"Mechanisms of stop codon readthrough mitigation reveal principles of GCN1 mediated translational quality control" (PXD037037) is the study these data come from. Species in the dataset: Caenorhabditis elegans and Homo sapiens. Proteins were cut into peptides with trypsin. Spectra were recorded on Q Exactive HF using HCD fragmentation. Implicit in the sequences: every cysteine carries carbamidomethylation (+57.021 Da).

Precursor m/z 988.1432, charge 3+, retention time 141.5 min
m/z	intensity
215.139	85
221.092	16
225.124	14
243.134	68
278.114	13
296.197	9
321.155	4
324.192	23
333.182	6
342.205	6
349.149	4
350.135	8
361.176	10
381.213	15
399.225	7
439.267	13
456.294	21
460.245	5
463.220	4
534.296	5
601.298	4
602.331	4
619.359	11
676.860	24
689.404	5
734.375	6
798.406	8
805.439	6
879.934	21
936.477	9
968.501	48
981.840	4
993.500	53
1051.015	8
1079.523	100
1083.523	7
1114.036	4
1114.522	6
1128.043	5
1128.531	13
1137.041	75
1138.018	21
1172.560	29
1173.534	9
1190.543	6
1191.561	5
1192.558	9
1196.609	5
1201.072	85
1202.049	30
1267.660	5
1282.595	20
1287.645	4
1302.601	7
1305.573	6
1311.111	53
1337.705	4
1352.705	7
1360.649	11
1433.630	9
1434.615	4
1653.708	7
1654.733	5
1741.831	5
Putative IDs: {"ELVGYGAN(+0.98)GDNIYQDRLDYWYPAIR": "99%"}
Elemental formula: C135H192N34O42 | Monoisotopic mass: 2961.3933 Da | Explained intensity: 83% | Bonds covered: 21 of 24 | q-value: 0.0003 | From protein: Cytochrome c oxidase subunit 4 (cox-4, Q9U329) | Position in protein: 34-58 | Species: Caenorhabditis elegans | Neutral mass: 2961.408 Da | Order not shown by the fragments: E1-L2, A23-R25
Assigned peaks: {"215.139": "a2", "221.092": "int GY", "225.124": "b2-H2O", "243.134": "b2", "278.114": "int GYG", "324.192": "b3-H2O", "342.205": "b3", "349.149": "int GYGA", "381.213": "b4-H2O", "399.225": "b4", "439.267": "y4-NH3", "456.294": "y4", "601.298": "b6-H2O", "602.331": "y5-NH3", "619.359": "y5", "676.860": "y10++", "734.375": "y11++", "798.406": "y12++", "805.439": "y6", "879.934": "y13++", "936.477": "y14++", "968.501": "y7", "993.500": "y15++", "1051.015": "y16++", "1079.523": "y17++", "1083.523": "y8", "1128.043": "y18-H2O++", "1128.531": "y18-NH3++", "1137.041": "y18++", "1172.560": "y19++", "1192.558": "y20-NH3++", "1196.609": "y9", "1201.072": "y20++", "1282.595": "y21++", "1302.601": "b22++", "1311.111": "y22++", "1352.705": "y10", "1360.649": "y23++", "1741.831": "y13-NH3"}